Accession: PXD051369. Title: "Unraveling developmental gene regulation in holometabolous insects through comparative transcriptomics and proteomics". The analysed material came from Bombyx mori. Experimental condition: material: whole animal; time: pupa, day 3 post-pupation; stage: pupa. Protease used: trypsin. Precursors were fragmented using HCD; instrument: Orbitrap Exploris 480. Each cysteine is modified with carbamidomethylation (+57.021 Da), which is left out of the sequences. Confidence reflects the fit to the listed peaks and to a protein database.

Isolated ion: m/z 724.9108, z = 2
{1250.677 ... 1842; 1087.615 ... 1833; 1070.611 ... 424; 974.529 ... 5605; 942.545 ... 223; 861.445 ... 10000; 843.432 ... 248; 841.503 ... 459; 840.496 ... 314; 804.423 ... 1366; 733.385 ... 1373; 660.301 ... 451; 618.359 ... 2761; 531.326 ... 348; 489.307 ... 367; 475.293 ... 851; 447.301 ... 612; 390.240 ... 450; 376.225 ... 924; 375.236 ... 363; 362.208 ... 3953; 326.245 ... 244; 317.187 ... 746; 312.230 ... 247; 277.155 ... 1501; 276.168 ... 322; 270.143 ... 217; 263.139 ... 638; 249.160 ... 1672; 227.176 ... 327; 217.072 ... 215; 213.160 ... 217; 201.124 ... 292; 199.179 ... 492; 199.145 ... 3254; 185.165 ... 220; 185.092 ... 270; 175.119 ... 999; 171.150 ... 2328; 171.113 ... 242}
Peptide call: VVYLLGADSGVVTR (prob. 99%)
Modified residues: none
Mass error: +2.5 ppm
Intensity explained: 91%
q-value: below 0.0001
Observed mass: 1447.807 Da
Fragment ions:
175.119	y(1)
276.168	y(2)
375.236	y(3)
531.326	y(5)
618.359	y(6)
733.385	y(7)
804.423	y(8)
861.445	y(9)
974.529	y(10)
1087.615	y(11)
1250.677	y(12)
199.145	b(2)
362.208	b(3)
475.293	b(4)
843.432	y(9)-H2O
171.150	a(2)
447.301	a(4)
171.113	int. LG
199.179	int. LL-CO
201.124	int. VT
227.176	int. LL
249.160	int. YL-CO
263.139	int. VY
277.155	int. YL
376.225	int. VYL
390.240	int. YLL
489.307	int. VYLL